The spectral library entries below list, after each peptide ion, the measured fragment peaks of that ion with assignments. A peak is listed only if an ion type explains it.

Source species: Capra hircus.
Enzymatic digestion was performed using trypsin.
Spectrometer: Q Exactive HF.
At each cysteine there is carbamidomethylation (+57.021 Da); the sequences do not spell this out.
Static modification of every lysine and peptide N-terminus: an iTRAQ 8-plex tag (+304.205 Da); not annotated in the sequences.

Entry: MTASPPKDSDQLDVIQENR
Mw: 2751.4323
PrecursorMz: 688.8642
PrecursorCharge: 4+
Mz: [101.071, 175.119, 272.137, 289.163, 408.254, 418.206, 436.250, 519.284, 529.243, 537.297, 546.264, 580.342, 608.334, 659.348, 661.402, 667.370, 677.358, 695.365, 718.900, 758.416, 819.931, 847.449, 873.443, 944.496, 986.523, 998.012]
rel_int: [28, 46, 23, 57, 16, 35, 94, 40, 20, 49, 100, 16, 58, 99, 21, 20, 65, 74, 16, 58, 30, 22, 76, 17, 20, 19]
ann: ["immonium Q", "y1", "y2-NH3", "y2", "a1", "y3", "b1", "b2-H2O", "y4-NH3", "b2", "y4", "a3", "b3", "y5", "b7^2", "a4", "b4-H2O", "b4", "b8^2", "y6", "b10^2", "int PKDSD", "y7", "int PPKDSD", "y8", "b13^2"]
P(correct): 0.99

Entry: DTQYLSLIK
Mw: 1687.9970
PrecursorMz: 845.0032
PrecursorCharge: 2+
Mz: [136.076, 420.237, 451.315, 503.279, 521.283, 564.395, 621.342, 649.342, 677.489, 764.512, 784.409, 812.405, 877.589, 925.486, 994.507, 1012.521, 1107.589, 1125.608]
rel_int: [18, 100, 65, 11, 16, 18, 9, 72, 11, 15, 18, 74, 10, 42, 52, 35, 23, 20]
ann: ["immonium Y", "b1", "y1", "b2-H2O", "b2", "y2", "a3", "b3", "y3", "y4", "a4", "b4", "y5", "b5", "b6-H2O", "b6", "b7-H2O", "b7"]
P(correct): 0.99

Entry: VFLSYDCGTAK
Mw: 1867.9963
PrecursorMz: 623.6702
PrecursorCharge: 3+
Mz: [133.043, 136.076, 159.077, 223.108, 251.103, 276.065, 279.098, 301.097, 305.210, 319.109, 376.285, 404.278, 451.315, 522.353, 551.347, 636.436, 662.413, 664.431, 680.426, 733.453, 751.465, 1029.549]
rel_int: [25, 94, 5, 21, 11, 7, 8, 6, 29, 5, 13, 100, 58, 30, 62, 10, 6, 27, 14, 22, 16, 9]
ann: ["immonium C(cam)", "immonium Y", "int GT", "int SY-CO", "int SY", "int DC", "int YD", "int CGT-H2O", "cleaved tag", "int CGT", "a1", "b1", "y1", "y2", "b2", "a3", "y4-H2O", "b3", "y4", "b4-H2O", "b4", "b6"]
P(correct): 0.99

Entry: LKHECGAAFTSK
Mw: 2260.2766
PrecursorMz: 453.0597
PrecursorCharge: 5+
Mz: [102.055, 110.071, 269.676, 289.097, 305.208, 329.888, 372.901, 418.291, 425.797, 426.245, 445.253, 451.313, 468.933, 492.612, 494.330, 538.347, 558.848, 559.351, 667.384, 702.893, 738.406]
rel_int: [16, 67, 11, 9, 31, 11, 24, 24, 63, 34, 100, 72, 59, 11, 24, 36, 12, 12, 24, 15, 13]
ann: ["immonium E", "immonium H", "y2^2", "int CGA", "cleaved tag", "b3^3", "b4^3", "b1", "b2^2", "b5^3", "b6^3", "y1", "b7^3", "b8^3", "b3^2", "y2", "b4^2", "b4^2 iso1", "b6^2", "b7^2", "b8^2"]
P(correct): 0.99

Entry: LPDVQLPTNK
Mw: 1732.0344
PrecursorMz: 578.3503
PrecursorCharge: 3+
Mz: [101.071, 171.113, 181.098, 185.093, 199.107, 213.087, 228.135, 305.210, 312.155, 382.233, 390.299, 418.294, 440.215, 451.316, 548.333, 565.358, 630.374, 648.397, 666.406, 701.446, 729.441, 745.452, 763.460, 829.508, 857.501]
rel_int: [21, 10, 3, 3, 7, 22, 3, 19, 7, 9, 10, 100, 8, 13, 3, 18, 66, 2, 16, 4, 17, 2, 29, 3, 16]
ann: ["immonium Q", "int PT-CO", "int PT-H2O", "int PD-CO", "int PT", "int PD", "int VQ", "cleaved tag", "int PDV", "y4^2", "a1", "b1", "int PDVQ", "y1", "y2-NH3", "y2", "b3", "y3-H2O", "y3", "a4", "b4", "y4-H2O", "y4", "a5", "b5"]
P(correct): 0.99